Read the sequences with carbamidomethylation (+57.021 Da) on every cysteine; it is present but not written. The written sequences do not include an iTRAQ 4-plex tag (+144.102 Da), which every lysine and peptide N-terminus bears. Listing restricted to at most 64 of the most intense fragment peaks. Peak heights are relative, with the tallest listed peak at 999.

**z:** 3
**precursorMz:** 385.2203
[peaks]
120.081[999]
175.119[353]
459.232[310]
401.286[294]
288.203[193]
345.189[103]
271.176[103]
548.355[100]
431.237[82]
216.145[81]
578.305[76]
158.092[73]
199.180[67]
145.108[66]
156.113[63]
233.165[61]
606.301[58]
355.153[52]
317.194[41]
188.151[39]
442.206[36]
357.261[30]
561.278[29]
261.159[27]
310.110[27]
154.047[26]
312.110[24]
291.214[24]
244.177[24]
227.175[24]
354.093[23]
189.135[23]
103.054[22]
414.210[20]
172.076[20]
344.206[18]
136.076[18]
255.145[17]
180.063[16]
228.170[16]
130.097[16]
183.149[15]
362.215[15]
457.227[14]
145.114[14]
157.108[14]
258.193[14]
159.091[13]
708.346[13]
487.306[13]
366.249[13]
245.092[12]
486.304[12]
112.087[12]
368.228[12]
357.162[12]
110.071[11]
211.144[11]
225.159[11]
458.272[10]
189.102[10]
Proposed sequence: AENFFILR (99%)
Modified residues: only the fixed ones
Molecular formula: C52[13C]3H84N13[15N]O13
Error: -2.0 ppm
Intensity explained: 81%
Bond coverage: 7 of 7
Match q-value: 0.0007
Order not shown by the fragments: none
Annotated peaks: {"112.087": "imm. R-NH3", "120.081": "imm. F", "145.108": "whole tag", "157.108": "y1-H2O+", "158.092": "y1-NH3+", "175.119": "y1+", "188.151": "a1+", "199.180": "internal IL-CO", "216.145": "b1+", "227.175": "internal IL", "233.165": "internal FI-CO", "261.159": "internal FI", "271.176": "y2-NH3+", "288.203": "y2+", "317.194": "a2+", "345.189": "b2+", "401.286": "y3+", "431.237": "a3+", "442.206": "b3-NH3+", "459.232": "b3+", "548.355": "y4+", "578.305": "a4+", "606.301": "b4+"}

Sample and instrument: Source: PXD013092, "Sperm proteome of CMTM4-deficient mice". Source organism: Mus musculus. Sample conditions: material: sperm; itraq mix: Cmtm4 knockout and wild type. Digestion was done with trypsin. Recorded on Q Exactive.